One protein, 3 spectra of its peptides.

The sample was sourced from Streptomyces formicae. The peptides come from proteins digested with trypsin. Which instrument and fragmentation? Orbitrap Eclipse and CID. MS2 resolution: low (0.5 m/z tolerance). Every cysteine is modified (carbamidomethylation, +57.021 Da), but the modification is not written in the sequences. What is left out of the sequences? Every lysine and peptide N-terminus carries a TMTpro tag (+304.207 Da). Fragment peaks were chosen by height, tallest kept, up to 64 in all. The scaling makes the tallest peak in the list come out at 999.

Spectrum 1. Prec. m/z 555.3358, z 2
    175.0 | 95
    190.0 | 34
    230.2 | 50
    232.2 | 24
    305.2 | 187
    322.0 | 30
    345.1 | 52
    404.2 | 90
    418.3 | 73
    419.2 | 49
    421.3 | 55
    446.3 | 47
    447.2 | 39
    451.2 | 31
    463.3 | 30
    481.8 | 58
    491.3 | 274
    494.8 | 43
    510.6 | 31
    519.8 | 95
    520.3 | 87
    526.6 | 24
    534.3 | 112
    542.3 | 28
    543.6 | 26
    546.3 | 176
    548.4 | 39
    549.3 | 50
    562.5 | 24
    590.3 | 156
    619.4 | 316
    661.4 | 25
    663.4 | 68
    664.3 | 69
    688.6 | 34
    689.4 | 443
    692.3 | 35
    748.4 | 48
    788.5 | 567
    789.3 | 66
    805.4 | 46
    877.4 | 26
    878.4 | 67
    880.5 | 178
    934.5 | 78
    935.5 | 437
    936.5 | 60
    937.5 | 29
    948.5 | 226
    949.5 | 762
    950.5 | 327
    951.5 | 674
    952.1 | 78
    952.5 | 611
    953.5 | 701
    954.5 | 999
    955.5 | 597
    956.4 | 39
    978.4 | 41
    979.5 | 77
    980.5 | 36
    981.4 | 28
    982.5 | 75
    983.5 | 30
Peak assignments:
175.0 → y1 +R
421.3 → y3 +VF
520.3 → y4 +V
619.4 → y5 +V
748.4 → y6 +E
491.3 → b2 +GE
590.3 → b3 +V
689.4 → b4 +V
788.5 → b5 +V
935.5 → b6 +F
305.2 → y2-NH3
404.2 → y3-NH3
463.3 → a2
546.3 → precursor-H2O^2
789.3 → b5 M+1
936.5 → b6 M+1
Best candidate: GEVVVFR (secure, 99%)

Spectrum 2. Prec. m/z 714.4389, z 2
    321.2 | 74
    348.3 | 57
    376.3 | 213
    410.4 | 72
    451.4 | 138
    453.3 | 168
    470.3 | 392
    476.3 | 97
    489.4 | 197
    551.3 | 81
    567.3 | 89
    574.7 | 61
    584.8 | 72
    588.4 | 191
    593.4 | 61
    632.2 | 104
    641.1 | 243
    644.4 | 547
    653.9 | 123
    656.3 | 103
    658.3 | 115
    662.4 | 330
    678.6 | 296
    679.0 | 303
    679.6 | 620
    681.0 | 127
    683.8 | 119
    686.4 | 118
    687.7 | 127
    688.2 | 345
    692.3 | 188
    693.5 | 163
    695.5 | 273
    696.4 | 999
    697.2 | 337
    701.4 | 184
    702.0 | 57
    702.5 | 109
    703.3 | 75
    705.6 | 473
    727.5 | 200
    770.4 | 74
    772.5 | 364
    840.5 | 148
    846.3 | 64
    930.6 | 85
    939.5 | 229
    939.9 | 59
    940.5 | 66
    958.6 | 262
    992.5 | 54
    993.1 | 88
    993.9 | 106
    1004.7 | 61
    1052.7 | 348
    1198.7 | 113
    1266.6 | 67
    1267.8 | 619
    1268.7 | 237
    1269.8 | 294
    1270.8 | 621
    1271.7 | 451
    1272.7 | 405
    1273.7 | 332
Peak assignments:
470.3 → y4
656.3 → y5 +W
727.5 → y6 +A
840.5 → y7 +I
939.5 → y8 +V
1052.7 → y9 +I
376.3 → b1 +A
489.4 → b2 +I
588.4 → b3 +V
701.4 → b4 +I
772.5 → b5 +A
958.6 → b6 +W
453.3 → y4-NH3
348.3 → a1
705.6 → precursor-H2O^2
Best candidate: AIVIAWPPTR (secure, 99%)

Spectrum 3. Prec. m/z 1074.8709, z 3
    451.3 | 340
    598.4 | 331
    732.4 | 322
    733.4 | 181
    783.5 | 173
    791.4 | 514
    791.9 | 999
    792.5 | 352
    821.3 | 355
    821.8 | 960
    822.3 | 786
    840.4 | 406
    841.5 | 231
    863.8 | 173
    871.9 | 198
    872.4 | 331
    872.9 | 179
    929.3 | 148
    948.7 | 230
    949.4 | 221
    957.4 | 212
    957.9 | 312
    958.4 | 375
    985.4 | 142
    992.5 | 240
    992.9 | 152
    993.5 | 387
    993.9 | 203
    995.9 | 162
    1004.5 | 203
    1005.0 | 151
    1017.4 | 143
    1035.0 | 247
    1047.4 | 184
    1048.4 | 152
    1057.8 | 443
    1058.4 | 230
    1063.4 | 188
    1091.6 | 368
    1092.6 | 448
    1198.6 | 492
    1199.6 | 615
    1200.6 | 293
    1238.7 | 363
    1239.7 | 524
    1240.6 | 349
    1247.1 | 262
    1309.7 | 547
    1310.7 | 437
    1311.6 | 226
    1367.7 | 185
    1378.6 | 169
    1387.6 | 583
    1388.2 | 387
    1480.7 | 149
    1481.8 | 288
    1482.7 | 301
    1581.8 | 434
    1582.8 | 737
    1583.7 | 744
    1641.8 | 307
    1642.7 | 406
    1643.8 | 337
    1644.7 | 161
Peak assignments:
451.3 → y1 +K
598.4 → y2 +F
783.5 → y4 +GQ
1198.6 → y8
1641.8 → y12
821.8 → y12^2
871.9 → y13^2 +T
929.3 → y14^2 +N
957.9 → y15^2 +G
993.5 → y16^2 +A
732.4 → b4
992.5 → b6 +PY
1091.6 → b7 +V
1238.7 → b8 +F
1309.7 → b9 +A
1480.7 → b11 +GN
1581.8 → b12 +T
791.9 → b12^2
840.4 → y5 or b13^2
1004.5 → b16-H2O^2 or b16-NH3^2
1367.7 → y22^2 or y10-NH3
733.4 → b4 M+1
Best candidate: ALNEPYVFAGNTPCSVDDQGGQFK (secure, 99%)

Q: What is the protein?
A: Signal peptidase I (KY5_5782, A0A291QG76).

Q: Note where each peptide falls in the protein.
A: GEVVVFR (27-33), ALNEPYVFAGNTPCSVDDQGGQFK (94-117), AIVIAWPPTR (159-168).

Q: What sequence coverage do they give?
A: Together they cover 41 out of 227 residues (18%).